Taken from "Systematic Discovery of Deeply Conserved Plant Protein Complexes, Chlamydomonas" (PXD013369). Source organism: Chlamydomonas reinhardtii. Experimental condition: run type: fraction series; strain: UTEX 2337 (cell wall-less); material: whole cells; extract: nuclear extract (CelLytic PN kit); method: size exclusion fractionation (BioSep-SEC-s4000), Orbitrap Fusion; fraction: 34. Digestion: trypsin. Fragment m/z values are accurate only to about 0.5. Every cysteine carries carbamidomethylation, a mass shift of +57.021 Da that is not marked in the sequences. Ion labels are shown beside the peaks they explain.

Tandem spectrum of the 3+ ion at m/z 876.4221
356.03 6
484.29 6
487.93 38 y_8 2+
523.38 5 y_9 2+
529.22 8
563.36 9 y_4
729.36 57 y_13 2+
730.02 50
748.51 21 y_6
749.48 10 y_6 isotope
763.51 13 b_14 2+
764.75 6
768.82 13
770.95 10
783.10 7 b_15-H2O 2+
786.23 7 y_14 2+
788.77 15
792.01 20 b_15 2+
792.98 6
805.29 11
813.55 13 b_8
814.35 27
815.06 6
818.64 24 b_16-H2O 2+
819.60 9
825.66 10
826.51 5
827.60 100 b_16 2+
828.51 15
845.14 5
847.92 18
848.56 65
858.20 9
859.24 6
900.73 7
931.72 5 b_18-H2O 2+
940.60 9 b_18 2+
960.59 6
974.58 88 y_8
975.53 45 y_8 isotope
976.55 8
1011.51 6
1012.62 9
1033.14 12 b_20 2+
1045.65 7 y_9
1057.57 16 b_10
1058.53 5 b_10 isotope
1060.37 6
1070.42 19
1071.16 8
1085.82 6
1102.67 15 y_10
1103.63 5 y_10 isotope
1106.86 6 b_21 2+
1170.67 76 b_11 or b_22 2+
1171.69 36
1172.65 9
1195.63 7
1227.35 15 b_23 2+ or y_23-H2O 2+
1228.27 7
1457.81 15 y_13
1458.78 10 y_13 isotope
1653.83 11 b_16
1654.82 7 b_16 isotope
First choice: RGEATLNAEDIPEEGAPEGQFQLR [good, 90%]
Modifications: none
Error: -6.8 ppm
Explained intensity: 60%
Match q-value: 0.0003
Protein: Endonuclease/exonuclease/phosphatase domain-containing protein (CHLRE_11g475900v5, A8JFP4)
Location: 30-53
Species: Chlamydomonas reinhardtii
Residues the ladder does not order: R1-A8, E9-D10, P12-E14, P17-E18, G19-Q20, Q22-R24